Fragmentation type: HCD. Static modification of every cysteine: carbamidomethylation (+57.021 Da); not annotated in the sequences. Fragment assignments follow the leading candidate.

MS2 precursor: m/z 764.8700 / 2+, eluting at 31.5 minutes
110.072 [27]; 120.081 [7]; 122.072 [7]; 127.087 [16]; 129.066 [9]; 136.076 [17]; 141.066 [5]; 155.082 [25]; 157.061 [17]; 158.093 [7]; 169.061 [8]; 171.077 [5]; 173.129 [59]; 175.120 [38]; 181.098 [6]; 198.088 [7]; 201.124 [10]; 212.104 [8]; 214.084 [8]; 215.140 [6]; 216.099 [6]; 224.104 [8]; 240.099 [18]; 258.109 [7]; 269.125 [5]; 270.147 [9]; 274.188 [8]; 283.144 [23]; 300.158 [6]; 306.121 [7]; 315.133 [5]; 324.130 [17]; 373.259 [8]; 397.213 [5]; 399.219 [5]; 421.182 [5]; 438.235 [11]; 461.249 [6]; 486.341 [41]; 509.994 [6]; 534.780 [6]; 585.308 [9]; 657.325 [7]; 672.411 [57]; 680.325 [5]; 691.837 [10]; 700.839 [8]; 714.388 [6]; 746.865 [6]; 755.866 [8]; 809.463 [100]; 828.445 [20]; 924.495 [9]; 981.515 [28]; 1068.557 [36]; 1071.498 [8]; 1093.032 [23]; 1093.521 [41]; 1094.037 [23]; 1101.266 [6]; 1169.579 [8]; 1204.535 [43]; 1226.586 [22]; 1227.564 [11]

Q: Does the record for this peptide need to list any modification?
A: No, nothing to report.

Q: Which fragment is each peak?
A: y1 +R = 175.120, y2 +V = 274.188, y3 +V = 373.259, y4 +L = 486.341, y6 +GE = 672.411, y7 +H = 809.463, y8 +D = 924.495, y9 +G = 981.515, y10 +S = 1068.557, y10++ = 534.780, y11 +T = 1169.579, y11++ = 585.308, y13++ +SG = 657.325, y14++ +S = 700.839, b2 +GA = 129.066, b3 +S = 216.099, y1-NH3 = 158.093, y14-H2O++ = 691.837, b3-H2O = 198.088, precursor-H2O++ = 755.866, internal-GEL = 300.158, internal-HGE-H2O = 306.121, internal-HGE = 324.130, immonium H = 110.072

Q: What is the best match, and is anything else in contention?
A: GASSGTSGDHGELVVR (0.90)

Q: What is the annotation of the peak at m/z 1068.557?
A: That peak, m/z 1068.557, is y10: the last 10 residues (SGDHGELVVR), charge 1+.